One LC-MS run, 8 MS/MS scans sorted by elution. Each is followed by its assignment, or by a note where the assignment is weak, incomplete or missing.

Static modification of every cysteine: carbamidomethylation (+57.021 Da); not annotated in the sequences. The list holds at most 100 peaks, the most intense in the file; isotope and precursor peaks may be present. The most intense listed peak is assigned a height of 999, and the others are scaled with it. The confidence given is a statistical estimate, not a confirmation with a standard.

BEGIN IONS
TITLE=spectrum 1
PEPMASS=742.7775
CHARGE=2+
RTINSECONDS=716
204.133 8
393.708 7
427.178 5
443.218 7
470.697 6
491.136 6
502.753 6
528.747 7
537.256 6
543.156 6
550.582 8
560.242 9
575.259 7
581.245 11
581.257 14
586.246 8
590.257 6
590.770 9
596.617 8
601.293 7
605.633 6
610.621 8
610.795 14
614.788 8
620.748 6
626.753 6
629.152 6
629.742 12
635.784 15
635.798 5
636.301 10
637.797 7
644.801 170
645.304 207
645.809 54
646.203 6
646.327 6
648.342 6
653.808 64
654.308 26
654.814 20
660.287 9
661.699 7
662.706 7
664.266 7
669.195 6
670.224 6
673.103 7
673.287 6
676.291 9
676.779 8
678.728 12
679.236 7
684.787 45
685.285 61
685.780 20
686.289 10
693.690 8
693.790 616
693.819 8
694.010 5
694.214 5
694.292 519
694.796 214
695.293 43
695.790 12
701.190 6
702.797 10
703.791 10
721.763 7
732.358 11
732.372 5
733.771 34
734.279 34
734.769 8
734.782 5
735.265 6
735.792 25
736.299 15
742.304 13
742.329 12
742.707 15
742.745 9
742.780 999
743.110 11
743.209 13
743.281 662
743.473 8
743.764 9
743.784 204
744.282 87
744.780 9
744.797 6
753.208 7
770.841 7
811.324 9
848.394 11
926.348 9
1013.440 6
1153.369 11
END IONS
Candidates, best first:
1) S(+79.97)FS(+79.97)RDRDEAGGK | 90%
Molecular formula: C53H87N19O27P2 | Protein match: Leiomodin-1 (LMOD1, P29536) | Protein's organism: Homo sapiens
Annotation:
y2 +GK: 204.133
y7: 732.358
b5: 753.208
b8 +RDE: 1153.369
y5-H2O: 443.218
b6-H3PO4: 811.324
b7-H3PO4: 926.348
b11-H3PO4²⁺: 620.748
prec-H3PO4²⁺: 693.790
prec-H2O²⁺: 733.771
prec²⁺: 742.780
prec-H2O²⁺ M+1: 734.279
prec-H2O²⁺ M+2: 734.782
prec²⁺ M+1: 743.281
prec²⁺ M+2: 743.784
prec²⁺ M+3: 744.282

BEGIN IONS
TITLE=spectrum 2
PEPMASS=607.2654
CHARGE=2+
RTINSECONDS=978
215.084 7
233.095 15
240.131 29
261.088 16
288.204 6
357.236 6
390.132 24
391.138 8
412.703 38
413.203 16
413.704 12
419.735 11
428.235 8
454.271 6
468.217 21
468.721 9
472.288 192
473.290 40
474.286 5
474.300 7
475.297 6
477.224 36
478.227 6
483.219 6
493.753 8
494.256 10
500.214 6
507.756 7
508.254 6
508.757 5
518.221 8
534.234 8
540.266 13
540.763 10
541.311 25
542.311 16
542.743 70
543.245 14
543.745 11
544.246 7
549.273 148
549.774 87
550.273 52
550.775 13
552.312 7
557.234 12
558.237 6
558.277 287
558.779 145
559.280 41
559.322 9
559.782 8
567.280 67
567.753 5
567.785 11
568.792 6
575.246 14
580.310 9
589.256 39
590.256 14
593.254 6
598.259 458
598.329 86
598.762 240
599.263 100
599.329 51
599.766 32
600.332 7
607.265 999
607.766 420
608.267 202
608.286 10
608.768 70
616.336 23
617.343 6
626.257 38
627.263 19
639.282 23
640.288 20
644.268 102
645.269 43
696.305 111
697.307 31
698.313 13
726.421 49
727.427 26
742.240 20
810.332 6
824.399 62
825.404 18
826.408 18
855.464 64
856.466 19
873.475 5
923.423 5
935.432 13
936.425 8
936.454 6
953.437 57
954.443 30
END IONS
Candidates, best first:
1) EMEKGS(+79.97)PSLR | 99%
Molecular formula: C46H81N14O20PS | Protein match: TBC1 domain family member 14 (TBC1D14, Q9P2M4) | Protein's organism: Homo sapiens
Annotation:
y2 +LR: 288.204
y4 +PS: 472.288
y5 +S(+79.97): 639.282
y6 +G: 696.305
y7 +K: 824.399
y7²⁺: 412.703
y8 +E: 953.437
y8²⁺: 477.224
y9²⁺ +M: 542.743
b2 +EM: 261.088
b3 +E: 390.132
b4 +K: 518.221
b5 +G: 575.246
b6 +S(+79.97): 742.240
y4-H2O: 454.271
y5-H3PO4: 541.311
y6-H3PO4: 598.329
y7-H3PO4: 726.421
y8-H3PO4: 855.464
y8-H2O: 935.432
y8-H3PO4²⁺: 428.235
y8-H2O²⁺: 468.217
y9-H3PO4²⁺: 493.753
y9-NH3²⁺: 534.234
b4-H2O: 500.214
b5-H2O: 557.234
b6-H3PO4: 644.268
a2: 233.095
prec-H3PO4²⁺: 558.277
prec-H2O²⁺: 598.259
prec²⁺: 607.265
b3 M+1: 391.138
y7²⁺ M+1: 413.203
y7²⁺ M+2: 413.704
y8-H2O²⁺ M+1: 468.721
y4 M+1: 473.290
y5-H3PO4 M+1: 542.311
y9²⁺ M+1: 543.245
y9²⁺ M+2: 543.745
y9²⁺ M+3: 544.246
b5-H2O M+1: 558.237
prec-H3PO4²⁺ M+1: 558.779
prec-H3PO4²⁺ M+2: 559.280
prec-H3PO4²⁺ M+3: 559.782
prec-H2O²⁺ M+1: 598.762
prec-H2O²⁺ M+2: 599.263
y6-H3PO4 M+1: 599.329
prec-H2O²⁺ M+3: 599.766
y6-H3PO4 M+2: 600.332
prec²⁺ M+1: 607.766
prec²⁺ M+2: 608.267
prec²⁺ M+3: 608.768
b6-H3PO4 M+1: 645.269
y6 M+1: 697.307
y6 M+2: 698.313
y7-H3PO4 M+1: 727.427
y7 M+1: 825.404
y7 M+2: 826.408
y8-H3PO4 M+1: 856.466
y8 M+1: 954.443

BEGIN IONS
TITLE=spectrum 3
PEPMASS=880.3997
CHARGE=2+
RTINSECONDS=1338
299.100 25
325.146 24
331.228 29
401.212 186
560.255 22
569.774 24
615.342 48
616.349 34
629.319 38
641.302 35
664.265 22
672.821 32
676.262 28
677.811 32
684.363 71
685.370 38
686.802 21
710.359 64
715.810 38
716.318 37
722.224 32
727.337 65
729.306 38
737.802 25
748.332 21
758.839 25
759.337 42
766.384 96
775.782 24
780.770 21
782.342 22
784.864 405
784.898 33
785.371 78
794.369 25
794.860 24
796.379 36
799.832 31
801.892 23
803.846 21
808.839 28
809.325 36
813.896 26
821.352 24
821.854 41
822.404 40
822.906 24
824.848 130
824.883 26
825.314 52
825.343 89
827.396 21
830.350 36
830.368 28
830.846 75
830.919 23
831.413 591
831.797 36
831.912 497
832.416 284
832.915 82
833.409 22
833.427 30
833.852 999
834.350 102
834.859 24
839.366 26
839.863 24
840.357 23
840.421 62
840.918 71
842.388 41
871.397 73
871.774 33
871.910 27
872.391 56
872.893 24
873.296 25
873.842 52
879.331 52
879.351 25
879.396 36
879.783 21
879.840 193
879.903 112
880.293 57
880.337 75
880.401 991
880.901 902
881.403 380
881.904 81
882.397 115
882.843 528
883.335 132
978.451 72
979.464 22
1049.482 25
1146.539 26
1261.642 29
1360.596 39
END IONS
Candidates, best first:
1) ATASGKVS(+79.97)PDHLDPER | 99%
Molecular formula: C70H115N22O29P | Protein match: Zinc finger FYVE domain-containing protein 26 (ZFYVE26, Q68DK2) | Protein's organism: Homo sapiens
Annotation:
y3 +PER: 401.212
y5 +LD: 629.319
y6 +H: 766.384
y8 +PD: 978.451
y11²⁺ +KVS(+79.97): 686.802
y13²⁺ +SG: 758.839
y14²⁺ +A: 794.369
b7: 615.342
b8 +S(+79.97): 782.342
y10-H3PO4: 1146.539
y11-H2O²⁺: 677.811
b8-H3PO4: 684.363
prec-H3PO4²⁺: 831.413
prec-H2O²⁺: 871.397
prec²⁺: 880.401
b7 M+1: 616.349
b8-H3PO4 M+1: 685.370
y13²⁺ M+1: 759.337
prec-H3PO4²⁺ M+1: 831.912
prec-H3PO4²⁺ M+2: 832.416
prec-H3PO4²⁺ M+3: 832.915
prec²⁺ M+1: 880.901
prec²⁺ M+2: 881.403
prec²⁺ M+3: 881.904

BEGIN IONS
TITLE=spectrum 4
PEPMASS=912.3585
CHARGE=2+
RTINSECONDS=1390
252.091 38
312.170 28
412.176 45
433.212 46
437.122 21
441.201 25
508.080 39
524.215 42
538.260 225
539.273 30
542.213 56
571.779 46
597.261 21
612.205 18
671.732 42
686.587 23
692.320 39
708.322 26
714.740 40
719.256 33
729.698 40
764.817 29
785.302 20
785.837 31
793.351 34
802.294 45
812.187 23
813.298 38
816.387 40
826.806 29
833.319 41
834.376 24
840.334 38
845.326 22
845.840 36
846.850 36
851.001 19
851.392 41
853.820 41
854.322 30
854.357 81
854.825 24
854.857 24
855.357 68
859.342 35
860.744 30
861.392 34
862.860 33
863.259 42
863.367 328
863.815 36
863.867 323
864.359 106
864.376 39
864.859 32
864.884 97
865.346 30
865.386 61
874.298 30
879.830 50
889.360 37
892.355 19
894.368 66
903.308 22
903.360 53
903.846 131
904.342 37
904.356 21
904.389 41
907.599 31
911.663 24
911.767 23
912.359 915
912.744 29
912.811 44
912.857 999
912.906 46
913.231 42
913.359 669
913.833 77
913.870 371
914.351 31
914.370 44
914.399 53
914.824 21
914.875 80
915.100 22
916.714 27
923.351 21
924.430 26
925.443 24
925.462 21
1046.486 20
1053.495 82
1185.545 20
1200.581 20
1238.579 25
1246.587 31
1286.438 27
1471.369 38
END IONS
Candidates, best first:
1) GTDS(+79.97)QAMEEEKPEGHV | 70%
2) GT(+79.97)DSQAMEEEKPEGHV | 25%
Protein match: Peptidyl-prolyl cis-trans isomerase FKBP5 (FKBP5, Q13451) | Protein's organism: Homo sapiens
Annotation for the leading candidate:
y3 +GHV: 312.170
y4 +E: 441.201
y5 +P: 538.260
y8 +EEK: 924.430
y9 +E: 1053.495
y12²⁺ +QAM: 692.320
y14²⁺ +DS(+79.97): 833.319
b11: 1286.438
b14²⁺ +PEG: 785.302
b15²⁺ +H: 853.820
b6-H3PO4: 542.213
b8-H3PO4: 802.294
prec-H3PO4²⁺: 863.367
prec-H2O²⁺: 903.360
prec-NH3²⁺: 903.846
prec²⁺: 912.359
b15²⁺ M+1: 854.322
b15²⁺ M+2: 854.825
prec-H3PO4²⁺ M+1: 863.867
prec-H3PO4²⁺ M+2: 864.376
prec-NH3²⁺ M+1: 904.342
prec²⁺ M+1: 912.857
prec²⁺ M+2: 913.359

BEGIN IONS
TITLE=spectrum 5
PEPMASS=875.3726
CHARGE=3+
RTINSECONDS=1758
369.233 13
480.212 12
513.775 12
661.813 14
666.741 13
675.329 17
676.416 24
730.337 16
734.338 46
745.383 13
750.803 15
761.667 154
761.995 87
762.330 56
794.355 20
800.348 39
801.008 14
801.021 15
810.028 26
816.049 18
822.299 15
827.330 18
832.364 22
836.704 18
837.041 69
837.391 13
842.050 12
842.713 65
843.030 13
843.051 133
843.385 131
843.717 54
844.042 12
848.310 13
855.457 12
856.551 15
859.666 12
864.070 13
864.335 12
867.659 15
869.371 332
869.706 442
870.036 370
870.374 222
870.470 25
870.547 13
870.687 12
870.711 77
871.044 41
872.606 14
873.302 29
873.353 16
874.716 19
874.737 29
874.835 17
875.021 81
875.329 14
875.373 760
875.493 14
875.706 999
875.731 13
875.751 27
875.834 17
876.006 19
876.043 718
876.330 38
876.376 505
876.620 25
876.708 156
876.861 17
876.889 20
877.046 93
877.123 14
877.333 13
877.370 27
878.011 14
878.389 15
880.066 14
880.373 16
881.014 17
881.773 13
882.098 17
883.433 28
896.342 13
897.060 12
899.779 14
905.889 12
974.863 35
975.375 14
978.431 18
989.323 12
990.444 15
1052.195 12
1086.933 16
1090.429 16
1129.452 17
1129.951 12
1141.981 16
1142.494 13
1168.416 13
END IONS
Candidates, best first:
1) EPDPPDDRDAS(+79.97)DGEDEKPPLPPR | 90%
Molecular formula: C106H163N30O46P | Protein match: Phosphatidylinositol 3,4,5-trisphosphate 5-phosphatase 2 (INPPL1, O15357) | Protein's organism: Homo sapiens
Annotation:
y6: 676.416
y14²⁺: 794.355
y20³⁺: 761.667
y22³⁺ +PD: 832.364
b17²⁺: 974.863
y17-H2O²⁺: 978.431
prec-H3PO4³⁺: 842.713
prec-H2O³⁺: 869.371
y20³⁺ M+1: 761.995
y20³⁺ M+2: 762.330
prec-H3PO4³⁺ M+1: 843.051
prec-H3PO4³⁺ M+2: 843.385
prec-H3PO4³⁺ M+3: 843.717
prec-H2O³⁺ M+1: 869.706
prec-H2O³⁺ M+2: 870.036
prec-H2O³⁺ M+3: 870.374

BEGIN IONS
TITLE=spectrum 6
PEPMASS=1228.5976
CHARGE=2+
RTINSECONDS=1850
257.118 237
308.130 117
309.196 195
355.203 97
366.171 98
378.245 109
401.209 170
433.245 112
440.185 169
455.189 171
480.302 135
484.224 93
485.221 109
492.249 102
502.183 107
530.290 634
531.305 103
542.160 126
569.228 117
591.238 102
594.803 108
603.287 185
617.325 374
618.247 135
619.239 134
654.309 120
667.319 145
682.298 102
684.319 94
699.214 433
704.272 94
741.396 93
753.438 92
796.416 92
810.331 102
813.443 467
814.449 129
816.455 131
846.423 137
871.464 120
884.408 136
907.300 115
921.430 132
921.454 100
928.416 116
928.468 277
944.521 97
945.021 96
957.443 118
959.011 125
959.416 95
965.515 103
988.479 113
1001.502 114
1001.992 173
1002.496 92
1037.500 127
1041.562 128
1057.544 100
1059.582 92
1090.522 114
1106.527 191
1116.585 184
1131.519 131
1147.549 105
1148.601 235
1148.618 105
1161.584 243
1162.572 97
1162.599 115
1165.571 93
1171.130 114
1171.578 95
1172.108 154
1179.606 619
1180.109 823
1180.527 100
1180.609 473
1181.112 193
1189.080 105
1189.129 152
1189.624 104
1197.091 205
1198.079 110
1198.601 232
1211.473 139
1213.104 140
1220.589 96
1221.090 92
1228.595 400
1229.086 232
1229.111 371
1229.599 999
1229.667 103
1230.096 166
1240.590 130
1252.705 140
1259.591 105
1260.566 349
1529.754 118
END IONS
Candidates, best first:
1) (-17.03)-QSQQPM(+15.99)KPIS(+79.97)PVKDPVSPASQK | 90%
Molecular formula: C103H171N28O37PS | Protein match: TP53-binding protein 1 (TP53BP1, Q12888) | Protein's organism: Homo sapiens
Annotation:
y4: 433.245
y5 +P: 530.290
y6 +S: 617.325
y8 +PV: 813.443
y9 +D: 928.468
y12 +PVK: 1252.705
y18²⁺: 1001.502
b4: 455.189
b9: 1037.500
y8-NH3: 796.416
b7-NH3: 810.331
b10-H3PO4: 1106.527
b16-H3PO4²⁺: 871.464
prec-H3PO4²⁺: 1179.606
prec²⁺: 1228.595
y8 M+1: 814.449
prec-H3PO4²⁺ M+1: 1180.109
prec-H3PO4²⁺ M+2: 1180.609
prec-H3PO4²⁺ M+3: 1181.112
prec²⁺ M+1: 1229.086

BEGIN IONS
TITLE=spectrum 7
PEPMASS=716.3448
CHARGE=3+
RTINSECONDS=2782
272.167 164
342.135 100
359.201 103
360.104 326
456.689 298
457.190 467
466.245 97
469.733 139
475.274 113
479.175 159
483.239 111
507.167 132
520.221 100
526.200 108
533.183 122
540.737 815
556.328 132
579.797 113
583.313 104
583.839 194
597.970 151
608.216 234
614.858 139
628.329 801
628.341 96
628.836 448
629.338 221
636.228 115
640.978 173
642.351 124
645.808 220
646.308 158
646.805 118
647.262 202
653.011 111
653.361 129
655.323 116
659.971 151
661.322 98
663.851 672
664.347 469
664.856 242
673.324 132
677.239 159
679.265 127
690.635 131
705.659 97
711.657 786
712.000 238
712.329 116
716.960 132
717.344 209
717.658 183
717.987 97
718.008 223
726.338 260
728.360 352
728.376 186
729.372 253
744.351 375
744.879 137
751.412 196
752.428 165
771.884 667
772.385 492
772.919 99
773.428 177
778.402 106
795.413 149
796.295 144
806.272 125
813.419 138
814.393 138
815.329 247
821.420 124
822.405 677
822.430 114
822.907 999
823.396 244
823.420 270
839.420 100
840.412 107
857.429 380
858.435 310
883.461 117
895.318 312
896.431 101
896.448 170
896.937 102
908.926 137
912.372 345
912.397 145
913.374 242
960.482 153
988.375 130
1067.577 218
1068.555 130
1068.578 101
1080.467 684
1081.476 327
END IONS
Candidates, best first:
1) ALEQSQSLPLPAPTSTS(+79.97)PSR | 85%
Molecular formula: C88H148N25O35P | Protein match: Guanine nucleotide exchange factor DBS (MCF2L, O15068) | Protein's organism: Homo sapiens
Annotation:
y3 +PSR: 359.201
y4 +S(+79.97): 526.200
y7 +TST: 815.329
y8 +P: 912.372
y8²⁺: 456.689
y10 +PA: 1080.467
y10²⁺: 540.737
y12²⁺ +PL: 645.808
b7: 744.351
b8 +L: 857.429
b10 +PL: 1067.577
y8-H3PO4: 814.393
y13-H3PO4²⁺: 653.361
y17-NH3²⁺: 908.926
b7-H2O: 726.338
b8-H2O: 839.420
b8-NH3: 840.412
y12²⁺ M+1: 646.308
y12²⁺ M+2: 646.805
b8 M+1: 858.435
y8 M+1: 913.374
b10 M+1: 1068.578
y10 M+1: 1081.476

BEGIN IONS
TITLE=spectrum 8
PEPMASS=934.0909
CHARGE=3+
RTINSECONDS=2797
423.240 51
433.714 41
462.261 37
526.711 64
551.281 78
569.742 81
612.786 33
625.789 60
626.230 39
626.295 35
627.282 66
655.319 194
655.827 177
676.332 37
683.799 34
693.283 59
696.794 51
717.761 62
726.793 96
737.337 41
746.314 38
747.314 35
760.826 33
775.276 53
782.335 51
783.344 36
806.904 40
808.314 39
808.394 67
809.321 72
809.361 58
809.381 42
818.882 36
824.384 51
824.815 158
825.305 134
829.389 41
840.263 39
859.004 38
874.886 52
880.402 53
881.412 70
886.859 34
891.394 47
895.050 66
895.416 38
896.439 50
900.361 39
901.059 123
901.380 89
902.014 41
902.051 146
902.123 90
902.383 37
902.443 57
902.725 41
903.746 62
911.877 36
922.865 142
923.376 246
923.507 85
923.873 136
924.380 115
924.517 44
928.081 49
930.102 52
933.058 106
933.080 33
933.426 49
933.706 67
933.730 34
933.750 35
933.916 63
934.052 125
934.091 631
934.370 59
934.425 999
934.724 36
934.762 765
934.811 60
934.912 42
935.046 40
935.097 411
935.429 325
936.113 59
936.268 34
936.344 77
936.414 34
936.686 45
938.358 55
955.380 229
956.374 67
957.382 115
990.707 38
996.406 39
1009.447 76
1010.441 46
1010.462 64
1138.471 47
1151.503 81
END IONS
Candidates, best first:
1) DTSS(+79.97)EEVNLSHIVPCEPVPEEKPK | 25%
2) DTS(+79.97)SEEVNLSHIVPCEPVPEEKPK | 15%
3) DTSSEEVNLS(+79.97)HIVPCEPVPEEKPK | 10%
4) DT(+79.97)SSEEVNLSHIVPCEPVPEEKPK | 5%
Annotation for the leading candidate:
y8: 923.507
y8²⁺: 462.261
y11²⁺ +PCE: 655.319
b13²⁺: 746.314
prec-H2O³⁺: 928.081
prec³⁺: 934.091
y11²⁺ M+1: 655.827
y8 M+1: 924.517
prec³⁺ M+1: 934.425
prec³⁺ M+2: 934.762

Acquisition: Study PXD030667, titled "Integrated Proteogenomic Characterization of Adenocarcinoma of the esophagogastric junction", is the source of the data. Species of origin: Homo sapiens. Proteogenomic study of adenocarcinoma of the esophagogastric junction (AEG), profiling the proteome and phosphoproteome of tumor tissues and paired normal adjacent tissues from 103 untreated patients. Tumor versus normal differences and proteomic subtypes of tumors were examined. The peptides come from proteins digested with trypsin. Instrument = autoflex.